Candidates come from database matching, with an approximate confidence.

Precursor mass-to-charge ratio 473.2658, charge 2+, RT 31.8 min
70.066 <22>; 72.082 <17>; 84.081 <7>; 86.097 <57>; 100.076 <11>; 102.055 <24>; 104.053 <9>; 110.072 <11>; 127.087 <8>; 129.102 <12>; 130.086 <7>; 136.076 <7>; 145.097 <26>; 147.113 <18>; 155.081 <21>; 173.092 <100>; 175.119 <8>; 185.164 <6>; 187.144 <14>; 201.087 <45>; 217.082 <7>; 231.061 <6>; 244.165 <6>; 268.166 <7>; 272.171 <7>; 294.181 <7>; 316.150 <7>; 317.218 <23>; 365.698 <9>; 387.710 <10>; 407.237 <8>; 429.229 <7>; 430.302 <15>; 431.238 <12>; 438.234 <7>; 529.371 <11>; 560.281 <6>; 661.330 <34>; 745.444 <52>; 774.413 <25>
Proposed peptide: AESEVIGLK (firm, 99%)
Modified residues: none
Molecular formula: C41H72N10O15
Calculated mass: 944.5179 Da
Bonds covered: 5 of 8
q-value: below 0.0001
Ion assignments: a2 173.092 | Imm-L/I 86.097 | y7 745.444 | b2 201.087 | Imm-E 102.055 | y3 317.218 | y1 147.113 | Imm-V 72.082 | y4 430.302 | y1-18 129.102 | y5 529.371 | internal-ES 217.082 | internal-SEV 316.150 | y1-17 130.086 | Imm-K-17 84.081

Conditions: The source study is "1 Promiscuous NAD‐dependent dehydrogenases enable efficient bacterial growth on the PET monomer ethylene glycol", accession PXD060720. Material from Paracoccus denitrificans SD1 was analysed. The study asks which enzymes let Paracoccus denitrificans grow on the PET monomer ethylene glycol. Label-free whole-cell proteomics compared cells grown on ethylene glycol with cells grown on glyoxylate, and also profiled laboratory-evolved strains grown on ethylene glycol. Conditions of this sample: material: cells. Proteolytic enzyme: trypsin. Instrument used: Orbitrap Exploris 480. Fragmentation used: HCD.